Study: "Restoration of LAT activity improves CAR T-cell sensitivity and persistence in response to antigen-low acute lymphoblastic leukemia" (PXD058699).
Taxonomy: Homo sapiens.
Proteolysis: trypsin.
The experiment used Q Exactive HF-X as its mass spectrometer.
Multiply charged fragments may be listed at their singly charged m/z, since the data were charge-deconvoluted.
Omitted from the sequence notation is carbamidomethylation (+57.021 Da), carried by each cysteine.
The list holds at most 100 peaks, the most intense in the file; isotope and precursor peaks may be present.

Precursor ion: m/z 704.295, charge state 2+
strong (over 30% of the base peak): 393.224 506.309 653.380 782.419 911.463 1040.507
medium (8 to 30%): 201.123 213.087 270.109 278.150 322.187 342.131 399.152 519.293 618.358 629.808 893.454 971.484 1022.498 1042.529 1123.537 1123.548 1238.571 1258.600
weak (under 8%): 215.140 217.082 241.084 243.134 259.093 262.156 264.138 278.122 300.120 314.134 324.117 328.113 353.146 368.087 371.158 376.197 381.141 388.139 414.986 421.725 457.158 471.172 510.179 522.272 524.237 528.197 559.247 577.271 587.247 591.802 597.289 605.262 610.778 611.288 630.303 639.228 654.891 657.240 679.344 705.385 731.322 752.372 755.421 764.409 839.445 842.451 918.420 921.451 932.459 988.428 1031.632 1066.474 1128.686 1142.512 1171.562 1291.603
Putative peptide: ADT(+79.97)EEEFLAFR (prob. 0.99)
PTMs: phosphorylation on T3
Monoisotopic mass: 1406.5755 Da
From protein: Proliferation marker protein Ki-67 (MKI67, P46013)
Species: Homo sapiens
Assigned peaks: 911.463 (y7); 782.419 (y6); 653.380 (y5); 393.224 (y3); 1040.507 (y8); 506.309 (y4); 1123.537 (y9-H3PO4); 270.109 (b3-H3PO4); 322.187 (y2); 1238.571 (y10-H3PO4); 399.152 (b4-H3PO4); 893.454 (y7-H2O); 1022.498 (y8-H2O); 528.197 (b5-H3PO4); 259.093 (internal-EE); 368.087 (b3); 657.240 (b6-H3PO4); 241.084 (internal-EE-H2O); 764.409 (y6-H2O); 376.197 (y3-NH3); 988.428 (b9-H3PO4)